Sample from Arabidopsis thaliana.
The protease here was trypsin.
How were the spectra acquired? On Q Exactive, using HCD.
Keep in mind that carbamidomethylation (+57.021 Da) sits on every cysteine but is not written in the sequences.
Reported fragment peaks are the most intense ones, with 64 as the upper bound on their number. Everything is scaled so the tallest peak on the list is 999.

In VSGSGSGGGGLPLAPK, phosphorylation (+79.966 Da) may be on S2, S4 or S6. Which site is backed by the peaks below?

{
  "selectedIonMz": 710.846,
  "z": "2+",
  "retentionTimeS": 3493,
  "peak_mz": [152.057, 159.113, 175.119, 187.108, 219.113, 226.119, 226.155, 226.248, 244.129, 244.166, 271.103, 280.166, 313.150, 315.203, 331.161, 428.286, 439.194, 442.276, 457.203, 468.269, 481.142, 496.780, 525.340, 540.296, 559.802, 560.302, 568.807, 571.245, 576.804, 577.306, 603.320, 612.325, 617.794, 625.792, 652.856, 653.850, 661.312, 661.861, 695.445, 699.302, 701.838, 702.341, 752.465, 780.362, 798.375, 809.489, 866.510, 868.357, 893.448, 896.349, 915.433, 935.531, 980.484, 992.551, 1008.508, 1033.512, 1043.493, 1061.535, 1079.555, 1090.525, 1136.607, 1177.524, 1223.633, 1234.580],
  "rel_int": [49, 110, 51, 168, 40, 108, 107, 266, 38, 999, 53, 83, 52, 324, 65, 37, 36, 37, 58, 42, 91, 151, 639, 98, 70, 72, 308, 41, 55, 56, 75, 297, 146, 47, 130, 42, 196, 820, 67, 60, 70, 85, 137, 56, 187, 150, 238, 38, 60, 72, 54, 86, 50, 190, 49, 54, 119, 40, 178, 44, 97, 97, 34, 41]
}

Looking at b4 at 331.161, y11 at 1033.512 and y12 at 1090.525, the match is with S6, not with S4. For b2 at 187.108, b4 at 331.161 and y14(2+) at 617.794, S6 gives a match and placement on S2 gives none. The site is S6: VSGSGS[Phospho]GGGGLPLAPK.

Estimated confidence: high
Assignments: a2 (159.113), b2 (187.108), b3-H2O (226.119), y2-H2O (226.155), b3 (244.129), y2 (244.166), b4-H2O (313.150), y3 (315.203), b4 (331.161), y4 (428.286), b6-H3PO4 (457.203), y11-H3PO4(2+) (468.269), y12-H3PO4(2+) (496.780), y5 (525.340), y13-H3PO4(2+) (540.296), y14-H3PO4(2+) (568.807), b8-H3PO4 (571.245), y15-H3PO4(2+) (612.325), y14(2+) (617.794), y15(2+) (661.312), precursor-H3PO4(2+) (661.861), y7 (695.445), precursor-H2O(2+) (701.838), precursor-H2O(2+) iso1 (702.341), y8 (752.465), b11-H3PO4 (798.375), y9 (809.489), y10 (866.510), a11 (868.357), b11 (896.349), y11-H3PO4 (935.531), y12-H3PO4 (992.551), b13-H3PO4 (1008.508), y11 (1033.512), b14-H3PO4 (1079.555), y12 (1090.525), y14-H3PO4 (1136.607), b14 (1177.524), y15-H3PO4 (1223.633), y14 (1234.580)